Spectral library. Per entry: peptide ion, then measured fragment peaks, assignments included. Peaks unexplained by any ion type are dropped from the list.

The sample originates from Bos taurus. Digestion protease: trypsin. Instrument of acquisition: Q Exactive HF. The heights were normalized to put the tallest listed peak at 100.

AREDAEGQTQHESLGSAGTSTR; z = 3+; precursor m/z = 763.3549
```text
175.119,12 (y1)
472.215,16 (b4)
521.267,14 (y5)
592.304,12 (y6)
601.790,41 (y12++)
612.274,50 (b11++)
656.820,8 (y13-H2O++)
668.277,8 (b12-NH3++)
672.297,22 (b6)
676.792,86 (b12++)
679.337,20 (y7)
711.301,16 (b7-H2O)
716.335,8 (y14++)
720.312,38 (b13++)
720.813,41 (b13++ isotope)
736.357,92 (y8)
757.351,53 (precursor-H2O+++)
757.681,87 (precursor-NH3+++)
767.849,25 (b14-H2O++)
776.844,16 (b14++)
805.361,11 (b15++)
805.859,17 (b15++ isotope)
808.884,9 (y16++)
849.433,28 (y9)
857.368,25 (b8)
884.403,9 (b17++)
908.930,12 (y18++)
936.469,100 (y10)
940.399,11 (b9-H2O)
958.430,11 (b9)
1065.510,67 (y11)
1086.479,67 (b10)
1202.572,27 (y12)
1330.615,9 (y13)
```
Estimated probability: 99%